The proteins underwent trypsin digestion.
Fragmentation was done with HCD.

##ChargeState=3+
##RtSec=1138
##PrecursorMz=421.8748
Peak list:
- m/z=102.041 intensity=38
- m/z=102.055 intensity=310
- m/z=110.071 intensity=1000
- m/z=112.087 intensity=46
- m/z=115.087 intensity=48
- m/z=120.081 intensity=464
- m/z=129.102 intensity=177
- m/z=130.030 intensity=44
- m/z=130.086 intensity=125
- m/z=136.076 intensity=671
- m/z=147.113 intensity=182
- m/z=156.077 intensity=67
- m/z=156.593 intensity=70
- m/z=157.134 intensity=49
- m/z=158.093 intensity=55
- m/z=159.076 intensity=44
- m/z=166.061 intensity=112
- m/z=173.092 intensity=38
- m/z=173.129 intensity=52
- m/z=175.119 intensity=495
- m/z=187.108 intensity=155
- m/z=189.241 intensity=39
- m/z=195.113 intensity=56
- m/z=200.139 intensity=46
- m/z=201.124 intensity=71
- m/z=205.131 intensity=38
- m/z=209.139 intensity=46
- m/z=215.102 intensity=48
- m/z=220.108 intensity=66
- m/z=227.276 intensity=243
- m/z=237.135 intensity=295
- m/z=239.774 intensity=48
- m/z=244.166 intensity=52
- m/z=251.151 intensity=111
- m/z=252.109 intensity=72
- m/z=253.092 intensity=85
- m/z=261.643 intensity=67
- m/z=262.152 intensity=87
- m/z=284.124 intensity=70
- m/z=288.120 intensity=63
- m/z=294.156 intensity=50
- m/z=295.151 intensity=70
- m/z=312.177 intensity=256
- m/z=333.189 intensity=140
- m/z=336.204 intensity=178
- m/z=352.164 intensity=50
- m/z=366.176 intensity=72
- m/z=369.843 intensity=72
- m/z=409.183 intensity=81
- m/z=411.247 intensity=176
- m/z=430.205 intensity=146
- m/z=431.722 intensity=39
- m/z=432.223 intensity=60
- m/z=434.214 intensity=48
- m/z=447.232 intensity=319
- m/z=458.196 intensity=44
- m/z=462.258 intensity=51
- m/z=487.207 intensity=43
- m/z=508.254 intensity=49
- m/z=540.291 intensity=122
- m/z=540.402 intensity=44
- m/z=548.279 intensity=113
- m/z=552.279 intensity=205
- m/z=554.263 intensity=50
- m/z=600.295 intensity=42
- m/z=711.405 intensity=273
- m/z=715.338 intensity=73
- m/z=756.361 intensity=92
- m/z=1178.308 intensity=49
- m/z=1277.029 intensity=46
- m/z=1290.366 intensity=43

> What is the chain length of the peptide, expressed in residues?
10 amino acid residues.

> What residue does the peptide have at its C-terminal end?
Arginine, R.

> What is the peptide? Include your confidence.
(carb)-LHDVSEEVHR
Confidence: 90%

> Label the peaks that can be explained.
{"imm E": 102.06, "imm H": 110.07, "imm R-NH3": 112.09, "a1": 129.10, "y2^2+": 156.59, "y1-NH3": 158.09, "y1": 175.12, "y4-H2O^2+": 261.64, "b2": 294.16, "y2-NH3": 295.15, "y2": 312.18, "HDV internal": 352.16, "EVH internal": 366.18, "y9^3+": 369.84, "b3": 409.18, "y3": 411.25, "b4": 508.25, "y4": 540.29, "y9^2+": 554.26, "y6": 756.36}